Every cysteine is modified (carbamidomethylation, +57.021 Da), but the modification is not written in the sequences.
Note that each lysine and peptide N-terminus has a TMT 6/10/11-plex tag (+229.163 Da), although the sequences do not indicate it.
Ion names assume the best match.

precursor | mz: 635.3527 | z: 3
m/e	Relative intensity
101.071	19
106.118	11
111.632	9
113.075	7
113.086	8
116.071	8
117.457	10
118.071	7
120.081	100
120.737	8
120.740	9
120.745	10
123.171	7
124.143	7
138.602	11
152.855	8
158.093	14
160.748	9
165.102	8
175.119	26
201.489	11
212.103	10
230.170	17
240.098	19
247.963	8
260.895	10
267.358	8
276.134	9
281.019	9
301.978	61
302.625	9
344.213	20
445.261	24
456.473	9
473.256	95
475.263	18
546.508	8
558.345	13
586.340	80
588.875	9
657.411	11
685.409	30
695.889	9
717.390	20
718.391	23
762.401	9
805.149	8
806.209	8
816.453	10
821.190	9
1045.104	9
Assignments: {"175.119": "y1", "475.263": "y4", "717.390": "y6", "816.453": "y7", "344.213": "b1", "473.256": "b2", "586.340": "b3", "685.409": "b4", "158.093": "y1-17", "165.102": "y3-18^2+", "445.261": "a2", "558.345": "a3", "657.411": "a4", "276.134": "internal FQ", "101.071": "imm Q", "120.081": "imm F", "230.170": "tag ion"}
Candidate sequences:
  NELVFQQVLEQTAR	0.99
PTMs: only the fixed ones | Formula: C81[13C]4H139N22[15N]O26 | Calculated mass: 1903.0366 Da | Precursor error: -0.2 ppm | Explained intensity: 58% | Observed mass: 1903.036 Da | Order not fixed by the main ion series: F5-Q7, L9-E10, Q11-A13

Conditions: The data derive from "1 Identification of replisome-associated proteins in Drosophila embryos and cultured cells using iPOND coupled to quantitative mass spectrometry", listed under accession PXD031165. The sample was obtained from Drosophila melanogaster. Sample conditions: material: whole embryos; time: 3-5 h after egg laying (post-MZT); extract: iPOND streptavidin pull-down of EdU-labelled nascent chromatin; multiplexed conditions: EdU pulse and thymidine chase replicates. Proteins were cut into peptides with trypsin. Ion dissociation was performed by HCD.